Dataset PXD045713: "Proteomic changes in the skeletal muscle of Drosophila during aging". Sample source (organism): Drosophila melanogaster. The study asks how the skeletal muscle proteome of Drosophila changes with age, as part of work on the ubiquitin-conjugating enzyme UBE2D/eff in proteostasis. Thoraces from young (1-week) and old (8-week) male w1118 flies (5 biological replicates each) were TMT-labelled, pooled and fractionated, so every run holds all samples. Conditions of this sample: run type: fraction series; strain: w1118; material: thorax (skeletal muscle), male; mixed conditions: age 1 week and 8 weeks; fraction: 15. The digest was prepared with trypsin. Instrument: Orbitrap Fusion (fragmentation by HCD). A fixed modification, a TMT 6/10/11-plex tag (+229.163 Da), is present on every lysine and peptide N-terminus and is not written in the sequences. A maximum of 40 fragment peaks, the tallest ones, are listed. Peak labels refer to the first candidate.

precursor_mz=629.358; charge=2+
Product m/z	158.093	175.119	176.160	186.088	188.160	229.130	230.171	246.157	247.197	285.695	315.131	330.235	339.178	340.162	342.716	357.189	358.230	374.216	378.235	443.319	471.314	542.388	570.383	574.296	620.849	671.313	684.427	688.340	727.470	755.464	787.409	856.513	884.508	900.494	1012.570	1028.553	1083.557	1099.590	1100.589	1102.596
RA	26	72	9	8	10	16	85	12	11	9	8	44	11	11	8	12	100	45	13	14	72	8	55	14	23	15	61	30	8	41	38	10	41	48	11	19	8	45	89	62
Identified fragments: b1+ at 358.230, intact tag at 230.171, y1+ at 175.119, b2+ at 471.314, b4+ at 684.427, b3+ at 570.383, y8+ at 900.494, y3+ at 374.216, a1+ at 330.235, b5+ at 755.464, b6+ at 884.508, y7+ at 787.409, y6+ at 688.340, y1-NH3+ at 158.093, p-NH3++ at 620.849, y2-NH3+ at 229.130, y6-NH3+ at 671.313, a2+ at 443.319, y5+ at 574.296, y3-NH3+ at 357.189, y2+ at 246.157, b7+ at 1012.570, a6+ at 856.513, internal NA at 186.088, a5+ at 727.470, internal NAE at 315.131, a3+ at 542.388
Suggested sequence: QLVNAEQAR
Confidence in the match: 99%
Formula: C50[13C]4H93N16[15N]O17
Matched intensity: 75%
Backbone bonds with an ion: 8 of 8
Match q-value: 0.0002
Observed mass: 1256.701 Da
Stretches of unproven order: none